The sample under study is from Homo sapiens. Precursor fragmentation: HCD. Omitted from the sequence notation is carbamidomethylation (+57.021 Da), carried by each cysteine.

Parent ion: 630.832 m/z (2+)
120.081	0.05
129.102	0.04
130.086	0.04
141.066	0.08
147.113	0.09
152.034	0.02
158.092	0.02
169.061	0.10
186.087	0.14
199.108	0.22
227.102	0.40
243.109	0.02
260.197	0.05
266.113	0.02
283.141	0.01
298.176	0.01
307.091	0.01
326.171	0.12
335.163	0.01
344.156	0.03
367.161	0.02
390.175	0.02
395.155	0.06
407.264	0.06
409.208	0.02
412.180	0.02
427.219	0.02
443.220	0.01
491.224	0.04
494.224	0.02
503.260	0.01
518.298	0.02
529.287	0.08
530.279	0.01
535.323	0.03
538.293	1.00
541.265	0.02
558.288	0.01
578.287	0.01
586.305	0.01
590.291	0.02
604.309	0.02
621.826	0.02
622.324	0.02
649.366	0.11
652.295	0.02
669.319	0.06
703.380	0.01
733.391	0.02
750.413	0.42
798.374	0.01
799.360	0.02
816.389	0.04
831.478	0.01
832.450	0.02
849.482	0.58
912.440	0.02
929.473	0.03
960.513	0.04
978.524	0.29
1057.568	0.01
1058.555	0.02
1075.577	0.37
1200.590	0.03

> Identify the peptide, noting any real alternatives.
ANPEVTNQFLK
Est. probability: 99%

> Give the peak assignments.
* 147.113 = y1 +K
* 260.197 = y2 +L
* 407.264 = y3 +F
* 535.323 = y4 +Q
* 649.366 = y5 +N
* 750.413 = y6 +T
* 849.482 = y7 +V
* 978.524 = y8 +E
* 1075.577 = y9 +P
* 538.293 = y9²⁺
* 186.087 = b2 +AN
* 283.141 = b3 +P
* 412.180 = b4 +E
* 129.102 = y1-H2O
* 130.086 = y1-NH3
* 518.298 = y4-NH3
* 733.391 = y6-NH3
* 831.478 = y7-H2O
* 832.450 = y7-NH3
* 960.513 = y8-H2O
* 1057.568 = y9-H2O
* 1058.555 = y9-NH3
* 529.287 = y9-H2O²⁺
* 586.305 = y10-H2O²⁺
* 169.061 = b2-NH3
* 266.113 = b3-NH3
* 395.155 = b4-NH3
* 494.224 = b5-NH3
* 158.092 = a2
* 621.826 = prec-H2O²⁺
* 622.324 = prec-NH3²⁺
* 199.108 = internal-PE-CO
* 227.102 = internal-PE
* 243.109 = internal-NQ
* 326.171 = internal-PEV
* 344.156 = internal-TNQ
* 390.175 = internal-NQF
* 427.219 = internal-PEVT
* 491.224 = internal-TNQF
* 503.260 = internal-NQFL
* 541.265 = internal-PEVTN
* 669.319 = internal-PEVTNQ
* 120.081 = immonium F